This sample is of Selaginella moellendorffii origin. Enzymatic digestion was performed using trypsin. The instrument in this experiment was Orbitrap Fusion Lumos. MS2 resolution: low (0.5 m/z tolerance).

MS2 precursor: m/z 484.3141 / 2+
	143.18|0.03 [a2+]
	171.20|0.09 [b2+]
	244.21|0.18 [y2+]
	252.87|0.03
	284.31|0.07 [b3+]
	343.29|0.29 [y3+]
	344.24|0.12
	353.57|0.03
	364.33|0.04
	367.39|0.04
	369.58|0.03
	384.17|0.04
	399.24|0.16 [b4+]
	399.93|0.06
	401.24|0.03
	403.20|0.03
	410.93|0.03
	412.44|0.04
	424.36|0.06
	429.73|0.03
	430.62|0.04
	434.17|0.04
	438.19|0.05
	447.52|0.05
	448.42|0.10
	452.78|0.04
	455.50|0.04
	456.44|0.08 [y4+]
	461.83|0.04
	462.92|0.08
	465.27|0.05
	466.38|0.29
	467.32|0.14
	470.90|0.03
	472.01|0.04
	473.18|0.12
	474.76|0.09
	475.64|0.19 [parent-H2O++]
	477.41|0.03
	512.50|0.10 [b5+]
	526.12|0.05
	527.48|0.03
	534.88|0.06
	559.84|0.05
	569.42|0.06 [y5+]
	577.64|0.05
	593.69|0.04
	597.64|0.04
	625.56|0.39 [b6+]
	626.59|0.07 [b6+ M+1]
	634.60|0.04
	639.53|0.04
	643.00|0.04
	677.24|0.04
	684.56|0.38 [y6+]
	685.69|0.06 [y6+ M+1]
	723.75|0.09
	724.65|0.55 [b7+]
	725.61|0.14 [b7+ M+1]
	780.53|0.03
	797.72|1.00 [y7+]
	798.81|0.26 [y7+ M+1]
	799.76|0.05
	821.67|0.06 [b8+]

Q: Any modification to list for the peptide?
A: No, there is none to report.

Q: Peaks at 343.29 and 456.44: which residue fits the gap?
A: The gap amounts to 113.15; the matching residue is leucine or isoleucine (L/I) at residue mass 113.08.

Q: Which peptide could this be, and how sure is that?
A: GILDLIVPK, probability 99%